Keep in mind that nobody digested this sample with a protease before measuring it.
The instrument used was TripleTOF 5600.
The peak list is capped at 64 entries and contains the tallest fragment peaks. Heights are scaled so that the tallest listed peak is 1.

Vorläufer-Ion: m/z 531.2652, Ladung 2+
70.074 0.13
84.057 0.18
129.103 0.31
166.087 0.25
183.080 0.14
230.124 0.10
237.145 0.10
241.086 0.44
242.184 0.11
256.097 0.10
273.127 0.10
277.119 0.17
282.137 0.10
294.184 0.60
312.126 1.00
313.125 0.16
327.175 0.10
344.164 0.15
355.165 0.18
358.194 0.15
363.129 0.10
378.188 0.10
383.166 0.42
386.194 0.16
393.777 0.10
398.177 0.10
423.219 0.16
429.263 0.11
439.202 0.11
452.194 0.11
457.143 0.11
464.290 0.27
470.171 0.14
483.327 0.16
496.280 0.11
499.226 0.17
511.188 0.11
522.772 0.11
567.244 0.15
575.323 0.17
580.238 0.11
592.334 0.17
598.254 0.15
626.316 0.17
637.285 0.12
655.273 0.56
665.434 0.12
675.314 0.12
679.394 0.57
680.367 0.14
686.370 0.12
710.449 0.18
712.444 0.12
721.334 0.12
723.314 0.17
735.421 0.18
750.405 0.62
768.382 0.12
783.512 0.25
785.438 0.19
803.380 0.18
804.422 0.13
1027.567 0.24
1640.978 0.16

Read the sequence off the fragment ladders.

From precursor m/z 531.2652 and charge 2+, the neutral mass comes to 1060.516 Da.

y series, reading in from the C-terminus, initial value water plus a proton (19.018):
y1 166.087: +147.069 = F
y2 294.184: +128.097 = K
y4 464.290: +170.106 = tentatively A + V, or G + L/I, order unknown
y5 592.334: +128.044 = Q
y7 750.405: +158.071 = tentatively A + S, or G + T, order unknown
Interval from the last y ion to the full peptide (MH+): 311.12 = a gap of unknown composition

The b ions, taken from the N-terminus, build up from a proton (1.007):
b2 241.086: +240.079 = tentatively C + H, order unknown
b3 312.126: +71.040 = A
b4 383.166: +71.040 = A
b6 598.254: +215.088 = tentatively N + T, or Q + S, order unknown
b7 655.273: +57.019 = G
Taking water and the last b ion from MH+ leaves 388.24 = a gap of unknown composition

Joining the ladders at b 383.166 and y 592.334: 87.03 = S
Joining the ladders at b 655.273 and y 294.184: 113.07 = L/I

These steps get as far as {240.079}AASQGLKF, leaving the gaps open. Leu and Ile weigh the same, so both are written L.

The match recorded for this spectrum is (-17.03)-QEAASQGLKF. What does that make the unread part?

(-17.03)-QE weighs 240.075, for the gap of 240.079.
Peptide mass: 1060.519 Da (calculated).

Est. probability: 99%
Peak labels:
166.087,y1
294.184,y2
464.290,y4
592.334,y5
679.394,y6
750.405,y7
241.086,b2
312.126,b3
383.166,b4
470.171,b5
598.254,b6
655.273,b7
768.382,b8
575.323,y5-NH3
804.422,y8-NH3
452.194,b5-H2O
580.238,b6-H2O
637.285,b7-H2O
355.165,a4
522.772,parent-NH3(2+)
242.184,int(LK)
273.127,int(SQG)
344.164,int(ASQG)
313.125,b3 iso1